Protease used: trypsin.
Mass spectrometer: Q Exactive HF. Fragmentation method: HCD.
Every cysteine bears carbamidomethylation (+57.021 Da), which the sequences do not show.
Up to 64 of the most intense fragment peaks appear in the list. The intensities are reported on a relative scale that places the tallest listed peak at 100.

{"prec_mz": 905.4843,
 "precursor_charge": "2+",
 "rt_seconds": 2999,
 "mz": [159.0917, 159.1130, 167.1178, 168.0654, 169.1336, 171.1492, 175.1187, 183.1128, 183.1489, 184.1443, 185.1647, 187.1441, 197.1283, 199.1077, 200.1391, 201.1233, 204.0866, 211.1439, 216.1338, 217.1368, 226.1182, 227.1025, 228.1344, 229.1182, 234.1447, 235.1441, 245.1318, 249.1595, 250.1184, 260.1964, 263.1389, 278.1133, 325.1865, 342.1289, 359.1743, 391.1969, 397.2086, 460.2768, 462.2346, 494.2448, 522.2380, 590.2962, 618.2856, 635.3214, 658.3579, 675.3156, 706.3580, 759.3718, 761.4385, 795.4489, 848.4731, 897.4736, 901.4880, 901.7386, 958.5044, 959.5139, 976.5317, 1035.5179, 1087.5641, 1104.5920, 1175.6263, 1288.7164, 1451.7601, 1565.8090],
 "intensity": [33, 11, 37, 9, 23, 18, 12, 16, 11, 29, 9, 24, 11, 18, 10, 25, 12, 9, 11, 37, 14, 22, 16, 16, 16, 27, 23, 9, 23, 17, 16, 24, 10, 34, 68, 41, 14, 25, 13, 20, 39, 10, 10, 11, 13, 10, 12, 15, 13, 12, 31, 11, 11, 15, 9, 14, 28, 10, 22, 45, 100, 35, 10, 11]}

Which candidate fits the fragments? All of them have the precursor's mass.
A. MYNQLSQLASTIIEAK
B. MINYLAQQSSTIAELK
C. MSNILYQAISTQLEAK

B, sequence MINYLAQQSSTIAELK. Counting the matched b and y ions gives 2 for A, 14 for B and 1 for C.

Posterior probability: 90%
Peak assignments:
* 200.1391 = int(IN-CO)
* 217.1368 = a2
* 228.1344 = int(IN)
* 245.1318 = b2
* 250.1184 = int(NY-CO)
* 260.1964 = y2
* 278.1133 = int(NY)
* 359.1743 = b3
* 391.1969 = int(INY)
* 460.2768 = y4
* 462.2346 = int(NYLA)
* 494.2448 = a4
* 522.2380 = b4
* 635.3214 = b5
* 706.3580 = b6
* 761.4385 = y7
* 848.4731 = y8
* 976.5317 = y9
* 1087.5641 = y10-NH3
* 1104.5920 = y10
* 1175.6263 = y11
* 1288.7164 = y12
* 1565.8090 = y14